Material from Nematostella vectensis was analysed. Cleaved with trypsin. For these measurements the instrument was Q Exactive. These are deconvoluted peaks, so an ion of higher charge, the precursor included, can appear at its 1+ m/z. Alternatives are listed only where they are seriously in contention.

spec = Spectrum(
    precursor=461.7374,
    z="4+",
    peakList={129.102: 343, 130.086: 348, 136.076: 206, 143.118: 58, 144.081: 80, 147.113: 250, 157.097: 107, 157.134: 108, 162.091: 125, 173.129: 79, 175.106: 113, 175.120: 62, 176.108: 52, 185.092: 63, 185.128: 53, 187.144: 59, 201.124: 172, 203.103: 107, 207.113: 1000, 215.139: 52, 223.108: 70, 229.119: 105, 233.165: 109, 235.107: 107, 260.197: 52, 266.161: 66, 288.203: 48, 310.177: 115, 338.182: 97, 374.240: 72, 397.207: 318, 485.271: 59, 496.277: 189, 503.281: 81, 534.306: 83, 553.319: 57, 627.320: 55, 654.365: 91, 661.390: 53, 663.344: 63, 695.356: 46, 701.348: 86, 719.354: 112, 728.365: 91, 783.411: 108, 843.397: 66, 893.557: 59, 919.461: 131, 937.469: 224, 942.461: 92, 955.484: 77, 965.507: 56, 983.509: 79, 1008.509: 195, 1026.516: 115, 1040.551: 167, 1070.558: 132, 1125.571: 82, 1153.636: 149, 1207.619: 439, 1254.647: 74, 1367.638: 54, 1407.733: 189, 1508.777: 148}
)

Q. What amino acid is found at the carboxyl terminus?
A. Lysine (K).

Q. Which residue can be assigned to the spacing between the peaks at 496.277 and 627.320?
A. Observed difference: 131.043. Matching residue: methionine (M). Residue mass: 131.040.

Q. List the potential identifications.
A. SFTTTVHKVDTMVSYK
Reliability: 99%
Not ruled out: none

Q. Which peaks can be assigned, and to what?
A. 207.113 a2; 1207.619 y10; 130.086 y1-NH3; 129.102 y1-H2O; 397.207 y3; 147.113 y1; 136.076 imm. Y; 496.277 y4; 1407.733 y12; 201.124 int TV; 1508.777 y13; 1070.558 y9; 310.177 y2; 175.106 int TT-CO; 235.107 b2; 203.103 int TT; 338.182 int TVH; 942.461 y8; 728.365 y6; 173.129 int TV-CO; 843.397 y7; 266.161 int HK; 185.092 int TT-H2O; 627.320 y5

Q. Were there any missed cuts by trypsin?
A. n = 1; after K8.

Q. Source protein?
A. Mitotic spindle assembly checkpoint protein MAD2A (NEMVEDRAFT_v1g235892, A7SSG0), residues 184 to 199.

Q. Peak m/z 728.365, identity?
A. m/z 728.365, ion y6, the last 6 residues (TMVSYK), charge 1+.

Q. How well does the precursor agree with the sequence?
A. The error is +1.0 ppm, given a calculated m/z of 461.7369.